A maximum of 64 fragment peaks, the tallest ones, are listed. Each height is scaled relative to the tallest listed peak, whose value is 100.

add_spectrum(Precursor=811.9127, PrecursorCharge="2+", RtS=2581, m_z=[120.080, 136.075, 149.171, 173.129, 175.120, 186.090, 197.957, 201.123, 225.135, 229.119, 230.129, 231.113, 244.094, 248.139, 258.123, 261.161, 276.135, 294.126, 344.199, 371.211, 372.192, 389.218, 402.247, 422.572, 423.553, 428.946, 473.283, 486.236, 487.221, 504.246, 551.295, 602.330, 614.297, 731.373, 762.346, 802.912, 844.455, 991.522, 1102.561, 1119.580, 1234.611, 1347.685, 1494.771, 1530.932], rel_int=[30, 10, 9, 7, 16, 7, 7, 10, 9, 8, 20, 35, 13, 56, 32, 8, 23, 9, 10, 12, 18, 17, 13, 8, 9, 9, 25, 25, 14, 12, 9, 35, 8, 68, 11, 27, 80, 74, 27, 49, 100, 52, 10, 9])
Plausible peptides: {"QFIDQFLEEANIR": 0.99}
Mods: none
Chemical formula: C73H111N19O23
Error: +0.5 ppm
Intensity explained: 85%
Backbone bonds with an ion: 11 of 12
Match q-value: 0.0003
Measured neutral mass: 1621.811 Da
Order taken from the database: N11-I12
Peak assignments: 1234.61 is y_10, 844.46 is y_7, 991.52 is y_8, 731.37 is y_6, 248.14 is a_2, 1347.69 is y_11, 1119.58 is y_9, 602.33 is y_5, 258.12 is b_2-H2O, 120.08 is F immonium, 802.91 is prec-H2O++, 1102.56 is y_9-NH3, 486.24 is b_4-H2O, 473.28 is y_4, 276.14 is b_2, 372.19 is b_3-NH3, 389.22 is b_3, 175.12 is y_1, 487.22 is b_4-NH3, 244.09 is int. DQ, 402.25 is y_3, 504.25 is b_4, 371.21 is b_3-H2O, 762.35 is b_6-NH3, 1494.77 is y_12, 201.12 is int. ID-CO, 551.30 is y_9-H2O++, 614.30 is b_5-H2O, 261.16 is int. FI, 229.12 is int. ID

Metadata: Digested with trypsin. Run on Q Exactive HF, fragmented with HCD.